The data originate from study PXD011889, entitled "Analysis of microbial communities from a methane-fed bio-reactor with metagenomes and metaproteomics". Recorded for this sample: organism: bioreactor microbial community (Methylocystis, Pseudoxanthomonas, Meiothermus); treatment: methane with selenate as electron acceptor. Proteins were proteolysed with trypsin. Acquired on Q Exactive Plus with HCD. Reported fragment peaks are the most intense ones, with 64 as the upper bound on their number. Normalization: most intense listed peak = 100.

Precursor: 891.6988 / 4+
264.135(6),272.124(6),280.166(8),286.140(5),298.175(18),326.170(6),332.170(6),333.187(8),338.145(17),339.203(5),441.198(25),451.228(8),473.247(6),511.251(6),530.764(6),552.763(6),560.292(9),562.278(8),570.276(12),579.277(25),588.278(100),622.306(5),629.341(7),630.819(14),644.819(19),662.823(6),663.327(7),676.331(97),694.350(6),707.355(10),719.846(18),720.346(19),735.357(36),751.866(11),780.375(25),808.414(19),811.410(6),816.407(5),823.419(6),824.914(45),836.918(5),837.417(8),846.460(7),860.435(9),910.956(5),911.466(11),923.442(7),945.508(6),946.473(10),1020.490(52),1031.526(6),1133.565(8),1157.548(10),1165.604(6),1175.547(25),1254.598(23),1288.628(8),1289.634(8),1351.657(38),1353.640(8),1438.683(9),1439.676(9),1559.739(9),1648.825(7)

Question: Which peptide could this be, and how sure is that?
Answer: AHELHFPLDDIIDGVATAPLSPPHPDFVQAMGR - 99%

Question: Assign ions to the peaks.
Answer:
272.124 int. DGV
280.166 int. PLS-H2O
286.140 int. IDG
298.175 int. PLS
326.170 int. PLD
332.170 int. PPH
338.145 b(3)
441.198 int. PLDD
451.228 b(4)
473.247 b(8)^2
530.764 b(9)^2
562.278 y(5)
570.276 b(5)-H2O
579.277 y(10)^2
629.341 int. PLSPPH
644.819 b(11)^2
676.331 y(12)^2
707.355 a(6)
719.846 y(13)^2
720.346 y(13)^2 isotope
735.357 b(6)
808.414 y(7)
816.407 y(15)-NH3^2
824.914 y(15)^2
836.918 b(15)^2
837.417 b(15)^2 isotope
860.435 y(16)^2
910.956 y(17)^2
911.466 y(26)^3
923.442 y(8)
946.473 y(18)^2
1020.490 y(9)
1157.548 y(10)
1175.547 b(10)
1254.598 y(11)
1288.628 b(11)
1289.634 b(11) isotope
1351.657 y(12)
1438.683 y(13)
1439.676 y(13) isotope
1648.825 y(15)

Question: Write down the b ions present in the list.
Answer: b3, b4, b6, b8, b9, b10, b11 and b15.